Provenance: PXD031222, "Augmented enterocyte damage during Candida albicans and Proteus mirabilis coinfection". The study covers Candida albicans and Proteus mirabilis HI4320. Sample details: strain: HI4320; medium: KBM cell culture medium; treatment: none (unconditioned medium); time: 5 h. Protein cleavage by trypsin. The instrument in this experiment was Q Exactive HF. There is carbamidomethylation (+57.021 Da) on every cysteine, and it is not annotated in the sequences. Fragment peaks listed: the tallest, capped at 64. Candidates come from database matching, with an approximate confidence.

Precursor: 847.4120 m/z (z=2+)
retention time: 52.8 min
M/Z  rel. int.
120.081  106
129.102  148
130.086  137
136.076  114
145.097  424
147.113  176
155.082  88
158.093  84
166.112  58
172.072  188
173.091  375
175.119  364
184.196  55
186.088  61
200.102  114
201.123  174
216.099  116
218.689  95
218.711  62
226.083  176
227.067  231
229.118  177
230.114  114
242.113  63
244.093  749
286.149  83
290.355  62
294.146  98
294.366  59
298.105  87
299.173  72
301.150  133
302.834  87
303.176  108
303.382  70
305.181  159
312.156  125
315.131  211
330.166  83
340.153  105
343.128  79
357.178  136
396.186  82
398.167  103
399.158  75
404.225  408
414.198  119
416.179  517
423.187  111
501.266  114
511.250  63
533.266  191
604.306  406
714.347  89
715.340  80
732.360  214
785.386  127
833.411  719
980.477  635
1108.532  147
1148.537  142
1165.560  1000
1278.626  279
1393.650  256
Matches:
* TAQDLGQFTQAETQR	high
Share of listed intensity explained: 75%
Bond coverage: 13 of 14
Protein's organism: Proteus mirabilis
Measured neutral mass: 1692.809 Da
Assignments: [(120.081, "immonium F"), (145.097, "a2"), (155.082, "b2-H2O"), (158.093, "y1-NH3"), (173.091, "b2"), (175.119, "y1"), (186.088, "internal GQ"), (200.102, "internal AQ"), (201.123, "internal DL-CO"), (216.099, "internal QD-CO"), (229.118, "internal DL"), (230.114, "internal TQ"), (244.093, "internal QD"), (286.149, "y2-NH3"), (299.173, "internal LGQ"), (301.150, "b3"), (303.176, "y2"), (315.131, "internal AQD"), (357.178, "internal QDL"), (398.167, "b4-H2O"), (404.225, "y3"), (414.198, "internal QDLG"), (416.179, "b4"), (511.250, "b5-H2O"), (533.266, "y4"), (604.306, "y5"), (714.347, "b7"), (715.340, "y6-NH3"), (732.360, "y6"), (833.411, "y7"), (980.477, "y8"), (1108.532, "y9"), (1148.537, "y10-NH3"), (1165.560, "y10"), (1278.626, "y11"), (1393.650, "y12")]